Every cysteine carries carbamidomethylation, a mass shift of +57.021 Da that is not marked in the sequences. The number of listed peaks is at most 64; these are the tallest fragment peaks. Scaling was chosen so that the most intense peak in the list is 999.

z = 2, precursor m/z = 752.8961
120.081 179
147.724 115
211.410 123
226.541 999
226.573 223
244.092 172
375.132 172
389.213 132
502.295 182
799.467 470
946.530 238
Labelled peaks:
| m/z | ion |
|---|---|
| 120.081 | imm. F |
| 375.132 | internal-NEM |
| 389.213 | y3 |
| 502.295 | y4 |
| 799.467 | y7 |
| 946.530 | y8 |
Candidate peptides:
1. LANEMFPTVLNQK	90%
Modified residues: none
Chemical formula: C67H109N17O20S
Monoisotopic mass: 1503.7755 Da
Mass error: +1.4 ppm
Bond coverage: 4 of 12
Source protein: Amino acid/amide ABC transporter substrate-binding protein, HAAT family (TC 3.A.1.4.-) (SAMN02745226_00285, A0A1M7RWZ1)
Precursor neutral mass: 1503.778 Da
Residues whose order the peaks leave open: L1-M5, P7-V9, N11-K13

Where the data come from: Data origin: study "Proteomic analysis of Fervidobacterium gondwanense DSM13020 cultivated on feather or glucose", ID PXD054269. The sample was prepared from Fervidobacterium gondwanense DSM 13020. Proteins extracted by bead-beating, short SDS-PAGE migration, single band excised, cysteine alkylation, trypsin digestion; peptides analysed on Orbitrap Exploris 480 in data-dependent mode; spectral counting quantification. The sample: strain: DSM 13020; genome: CP126501. The proteins had been digested by trypsin. Acquisition instrument: Orbitrap Exploris 480.